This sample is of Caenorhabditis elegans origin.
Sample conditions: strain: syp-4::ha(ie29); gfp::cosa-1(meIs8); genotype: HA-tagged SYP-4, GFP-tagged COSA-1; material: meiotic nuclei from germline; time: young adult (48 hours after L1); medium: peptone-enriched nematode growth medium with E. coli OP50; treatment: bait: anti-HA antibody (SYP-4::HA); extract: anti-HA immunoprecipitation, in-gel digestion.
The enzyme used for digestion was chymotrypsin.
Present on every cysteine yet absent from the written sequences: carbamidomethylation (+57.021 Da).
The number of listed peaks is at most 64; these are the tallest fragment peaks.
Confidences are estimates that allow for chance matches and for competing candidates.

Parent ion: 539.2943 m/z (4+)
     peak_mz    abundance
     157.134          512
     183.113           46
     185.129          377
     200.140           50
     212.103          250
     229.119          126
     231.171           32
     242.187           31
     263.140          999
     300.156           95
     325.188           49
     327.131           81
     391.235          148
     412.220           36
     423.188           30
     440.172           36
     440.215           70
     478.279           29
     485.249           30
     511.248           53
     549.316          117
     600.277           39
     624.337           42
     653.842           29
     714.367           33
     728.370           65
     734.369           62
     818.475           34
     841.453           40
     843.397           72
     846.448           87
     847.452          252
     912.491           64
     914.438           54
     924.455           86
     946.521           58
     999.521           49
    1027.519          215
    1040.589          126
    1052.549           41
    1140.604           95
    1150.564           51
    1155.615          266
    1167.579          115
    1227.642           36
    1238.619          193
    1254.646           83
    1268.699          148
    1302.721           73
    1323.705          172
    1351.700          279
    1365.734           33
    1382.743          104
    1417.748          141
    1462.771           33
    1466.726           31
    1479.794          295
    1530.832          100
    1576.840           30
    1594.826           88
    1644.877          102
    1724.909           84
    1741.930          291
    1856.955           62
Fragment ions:
263.140 → y2+
391.235 → y3+
818.475 → y7+
1302.721 → y12+
1417.748 → y13+
1530.832 → y14+
1644.877 → y15+
1741.930 → y16+
1856.955 → y17+
185.129 → b2+
624.337 → b6+
946.521 → b18++
1724.909 → y16-NH3+
157.134 → a2+
212.103 → int. PN
229.119 → int. ID
242.187 → int. IK
300.156 → int. AID
325.188 → int. PNI
327.131 → int. DPN
440.215 → int. IDPN
Interpretation: IAIDPNIDAARADKDAIKPF (high, 99%)
Mods: none
Elemental formula: C96H156N26O30
Calculated monoisotopic mass: 2153.1481 Da
Error: +0.0 ppm
Matched intensity: 49%
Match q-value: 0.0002
Organism: Caenorhabditis elegans
Measured neutral mass: 2153.148 Da
Order not shown by the fragments: I1-A2, A9-D13, K14-I17, P19-F20